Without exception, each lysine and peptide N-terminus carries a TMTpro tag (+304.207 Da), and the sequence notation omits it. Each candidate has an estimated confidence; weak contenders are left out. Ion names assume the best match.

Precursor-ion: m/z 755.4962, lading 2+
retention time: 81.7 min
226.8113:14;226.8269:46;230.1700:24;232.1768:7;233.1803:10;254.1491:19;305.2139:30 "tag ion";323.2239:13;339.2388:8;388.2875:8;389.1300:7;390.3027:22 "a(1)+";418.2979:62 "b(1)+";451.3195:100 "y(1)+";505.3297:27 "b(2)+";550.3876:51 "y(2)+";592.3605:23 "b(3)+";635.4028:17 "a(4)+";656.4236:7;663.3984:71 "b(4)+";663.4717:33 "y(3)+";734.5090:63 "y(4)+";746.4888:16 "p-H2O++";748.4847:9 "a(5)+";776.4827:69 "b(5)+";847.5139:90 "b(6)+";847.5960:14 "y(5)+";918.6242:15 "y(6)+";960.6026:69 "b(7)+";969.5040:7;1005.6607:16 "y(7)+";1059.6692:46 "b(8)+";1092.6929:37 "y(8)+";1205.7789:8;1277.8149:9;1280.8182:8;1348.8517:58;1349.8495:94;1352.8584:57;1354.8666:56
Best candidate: LSSAIALVK
Assignment confidence: very high
PTMs: only the fixed ones
Formula: C57[13C]14H126N12[15N]4O18
Explained intensity: 66%
Cleavages seen: 8 of 8
Observed mass: 1508.978 Da
Order not shown by the fragments: none

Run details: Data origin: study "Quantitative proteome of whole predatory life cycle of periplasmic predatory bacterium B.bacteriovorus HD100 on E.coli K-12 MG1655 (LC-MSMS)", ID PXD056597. Organism: Bdellovibrio bacteriovorus HD100. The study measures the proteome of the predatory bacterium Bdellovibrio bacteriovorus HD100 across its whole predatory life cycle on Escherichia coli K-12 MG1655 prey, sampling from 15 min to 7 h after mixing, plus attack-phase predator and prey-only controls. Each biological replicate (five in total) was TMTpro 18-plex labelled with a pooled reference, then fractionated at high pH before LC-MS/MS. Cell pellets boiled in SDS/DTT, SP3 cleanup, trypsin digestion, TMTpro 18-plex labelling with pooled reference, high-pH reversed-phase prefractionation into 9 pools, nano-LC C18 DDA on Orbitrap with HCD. Experimental condition: strain: HD100 and K-12 MG1655; material: cell pellet; genotype: wild type; medium: Ca/HEPES buffer. Proteins were cut into peptides with trypsin. The peptides were measured on Orbitrap Fusion Lumos.